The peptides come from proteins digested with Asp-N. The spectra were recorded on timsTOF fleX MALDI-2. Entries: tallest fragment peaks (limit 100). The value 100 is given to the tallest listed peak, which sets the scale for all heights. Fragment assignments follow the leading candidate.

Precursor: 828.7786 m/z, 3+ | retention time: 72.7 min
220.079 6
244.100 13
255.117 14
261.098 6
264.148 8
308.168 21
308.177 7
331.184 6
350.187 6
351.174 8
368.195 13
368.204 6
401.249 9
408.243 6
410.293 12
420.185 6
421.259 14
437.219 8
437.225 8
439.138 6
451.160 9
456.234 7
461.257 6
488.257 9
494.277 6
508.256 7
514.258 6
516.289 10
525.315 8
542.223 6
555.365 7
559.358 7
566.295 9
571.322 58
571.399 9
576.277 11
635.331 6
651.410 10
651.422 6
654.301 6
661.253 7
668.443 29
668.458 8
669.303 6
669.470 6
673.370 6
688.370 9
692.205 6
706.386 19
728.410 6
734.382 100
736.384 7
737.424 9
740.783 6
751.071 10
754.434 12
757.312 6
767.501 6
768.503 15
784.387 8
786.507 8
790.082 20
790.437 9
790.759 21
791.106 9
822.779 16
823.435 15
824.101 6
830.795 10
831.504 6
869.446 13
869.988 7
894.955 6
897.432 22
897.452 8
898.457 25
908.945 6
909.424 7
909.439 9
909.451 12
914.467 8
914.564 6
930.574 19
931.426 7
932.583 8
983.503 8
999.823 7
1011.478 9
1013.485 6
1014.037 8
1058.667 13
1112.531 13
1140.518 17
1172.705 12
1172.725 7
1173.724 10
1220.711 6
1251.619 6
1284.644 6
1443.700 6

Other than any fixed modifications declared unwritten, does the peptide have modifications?
No.

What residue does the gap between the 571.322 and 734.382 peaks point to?
Delta = 163.060; match: tyrosine (Y) (residue mass 163.063).

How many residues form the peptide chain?
Residues: 22.

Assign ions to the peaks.
368.195  b3-NH3
516.289  YVPR internal
571.322  b5
571.399  y5
651.422  y6-NH3
668.443  y6
706.386  a6
728.410  y14-H2O++
734.382  b6
737.424  y14++
767.501  y7
790.437  y21+++
822.779  prec-H2O+++
869.446  a7
897.452  b7
908.945  b16++
909.439  b16++ isotope
909.451  b16++ isotope
930.574  y8
1011.478  b8
1058.667  y9
1112.531  a9
1140.518  b9
1172.725  y11

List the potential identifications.
DRISVYYNEATGGKYVPRAILV [high, 99%]